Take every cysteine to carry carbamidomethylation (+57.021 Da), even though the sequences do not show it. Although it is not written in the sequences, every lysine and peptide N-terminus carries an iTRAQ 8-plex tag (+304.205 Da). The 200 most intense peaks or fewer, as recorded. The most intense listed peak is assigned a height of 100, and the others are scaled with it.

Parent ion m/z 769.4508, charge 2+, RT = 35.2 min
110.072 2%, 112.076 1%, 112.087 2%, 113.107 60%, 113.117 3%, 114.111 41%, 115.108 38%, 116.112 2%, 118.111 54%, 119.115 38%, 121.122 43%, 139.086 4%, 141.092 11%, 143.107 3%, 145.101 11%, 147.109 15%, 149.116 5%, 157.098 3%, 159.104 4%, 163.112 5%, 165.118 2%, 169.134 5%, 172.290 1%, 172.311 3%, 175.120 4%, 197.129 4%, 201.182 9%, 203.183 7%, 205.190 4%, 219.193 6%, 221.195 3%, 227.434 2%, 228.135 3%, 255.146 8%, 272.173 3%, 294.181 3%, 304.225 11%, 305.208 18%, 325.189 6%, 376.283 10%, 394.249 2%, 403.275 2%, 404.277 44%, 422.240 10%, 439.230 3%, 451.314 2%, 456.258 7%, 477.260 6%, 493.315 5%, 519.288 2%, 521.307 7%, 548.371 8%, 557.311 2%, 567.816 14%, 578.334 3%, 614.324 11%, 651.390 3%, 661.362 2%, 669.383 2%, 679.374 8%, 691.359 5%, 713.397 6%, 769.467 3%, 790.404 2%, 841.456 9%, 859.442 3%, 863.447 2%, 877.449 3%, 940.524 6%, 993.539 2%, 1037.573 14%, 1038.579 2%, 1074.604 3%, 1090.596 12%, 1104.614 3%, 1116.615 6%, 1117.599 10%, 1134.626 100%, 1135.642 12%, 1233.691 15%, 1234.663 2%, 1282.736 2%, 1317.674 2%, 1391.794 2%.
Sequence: VPPVQVGTPSPR (high)
Molecular formula: C62[13C]7H116N19[15N]O19 | Theoretical neutral mass: 1536.8931 Da | Mass error: -3.9 ppm | Explained intensity: 71% | Bond coverage: 10 of 11 | Species: Capra hircus | Precursor neutral mass: 1536.887 Da | Residues whose order the peaks leave open: P9-S10
Annotation: y11 = 1134.626, reporter ion = 113.107, reporter ion = 118.111, b1 = 404.277, reporter ion = 121.122, reporter ion = 114.111, reporter ion = 119.115, reporter ion = 115.108, y11²⁺ = 567.816, y10 = 1037.573, y6 = 614.324, int(PPVQ) = 422.240, y11-NH3 = 1117.599, a1 = 376.283, y8 = 841.456, y2-NH3 = 255.146, y4 = 456.258, int(PPVQV) = 521.307, y7 = 713.397, y11-H2O = 1116.615, int(PVQ) = 325.189, y9 = 940.524, int(PV-CO) = 169.134, y1 = 175.120, int(PV) = 197.129, int(PPV) = 294.181, y4-NH3 = 439.230, y2 = 272.173, reporter ion = 113.117, int(VQ) = 228.135, int(VG) = 157.098, int(PPVQVG) = 578.334, y5 = 557.311, imm R-NH3 = 112.087, y10²⁺ = 519.288, reporter ion = 116.112, y10+i = 1038.579

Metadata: The sample was taken from Capra hircus. Recorded for this sample: strain: Anhui white goat; material: ovary; itraq mix: prepubertal and pubertal ovaries. The sample was digested using trypsin. Which instrument? Q Exactive HF.